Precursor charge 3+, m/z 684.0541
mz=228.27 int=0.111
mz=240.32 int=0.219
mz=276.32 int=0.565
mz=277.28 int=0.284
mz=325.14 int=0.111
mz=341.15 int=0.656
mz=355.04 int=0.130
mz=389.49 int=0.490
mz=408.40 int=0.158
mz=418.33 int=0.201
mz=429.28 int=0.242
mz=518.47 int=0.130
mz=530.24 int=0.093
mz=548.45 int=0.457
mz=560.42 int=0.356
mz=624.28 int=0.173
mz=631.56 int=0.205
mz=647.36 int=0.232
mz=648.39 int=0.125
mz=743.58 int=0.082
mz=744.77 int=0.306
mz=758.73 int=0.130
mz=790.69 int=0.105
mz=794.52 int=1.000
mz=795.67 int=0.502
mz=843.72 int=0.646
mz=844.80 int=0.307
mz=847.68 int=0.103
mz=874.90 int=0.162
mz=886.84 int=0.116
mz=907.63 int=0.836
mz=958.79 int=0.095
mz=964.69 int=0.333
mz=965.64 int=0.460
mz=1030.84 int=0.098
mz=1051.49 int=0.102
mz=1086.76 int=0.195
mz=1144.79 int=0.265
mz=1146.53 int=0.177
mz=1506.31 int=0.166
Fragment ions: y2+ (276.32); y3+ (389.49); y4+ (518.47); b3+ (560.42); b4+ (631.56); y5+ (647.36); y5+ isotope (648.39); b5+ (744.77); y6+ (794.52); y6+ isotope (795.67); b6+ (843.72); b6+ isotope (844.80); y7+ (907.63); b7+ (958.79); y8+ (964.69); b8+ (1086.76)
Call: [iTRAQ8plex]-VVGALVDQGIFEELTR
Certainty: confident
PTMs: an iTRAQ 8-plex tag on the N-terminus; Elemental formula: C85[13C]7H152N23[15N]O28; Precursor mass error: -0.4 ppm; Explained intensity: 57%; Residues the ladder does not order: V1-G3, T15-R16

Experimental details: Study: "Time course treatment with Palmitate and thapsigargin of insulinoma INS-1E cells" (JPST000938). This sample is of Rattus rattus origin. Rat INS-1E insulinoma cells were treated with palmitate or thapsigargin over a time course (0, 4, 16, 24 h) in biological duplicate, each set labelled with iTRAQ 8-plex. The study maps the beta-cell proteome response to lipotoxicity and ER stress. Proteins were proteolysed with trypsin. The measurements used LTQ Orbitrap Velos as the mass spectrometer and CID for fragmentation. Fragments were measured at unit resolution, so match them within 0.5 m/z.